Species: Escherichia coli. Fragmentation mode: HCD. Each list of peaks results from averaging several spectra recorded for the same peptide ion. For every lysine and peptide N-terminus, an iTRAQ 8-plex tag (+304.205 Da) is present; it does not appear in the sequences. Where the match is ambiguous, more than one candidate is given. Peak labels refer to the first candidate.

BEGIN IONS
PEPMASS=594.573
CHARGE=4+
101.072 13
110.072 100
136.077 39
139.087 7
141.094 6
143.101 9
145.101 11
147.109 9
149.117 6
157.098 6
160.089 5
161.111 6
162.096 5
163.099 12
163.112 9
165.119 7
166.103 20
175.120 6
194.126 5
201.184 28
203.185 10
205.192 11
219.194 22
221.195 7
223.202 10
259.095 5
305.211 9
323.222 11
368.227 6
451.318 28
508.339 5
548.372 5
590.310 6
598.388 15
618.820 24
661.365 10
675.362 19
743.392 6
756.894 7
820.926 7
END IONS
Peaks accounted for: imm Q at 101.072, imm H at 110.072, imm Y at 136.077, whole tag at 305.211, y3 2+ at 368.227, y1 at 451.318, b7 2+ at 590.310, y2 at 598.388, b8 2+ at 618.820, b9 2+ at 675.362, b10 2+ at 756.894, b11 2+ at 820.926
Peptide candidates: {"YNRPSQEGLYQHFK": "high, 99%"}
Formula: C94[13C]14H163N29[15N]2O29; Theoretical neutral mass: 2374.2643 Da; Share of listed intensity explained: 51%; Bond coverage: 7 of 13; Protein match: 4-hydroxy-tetrahydrodipicolinate synthase (dapA, P0A6L2); Position in protein: 107-120; Order not shown by the fragments: Y1-E7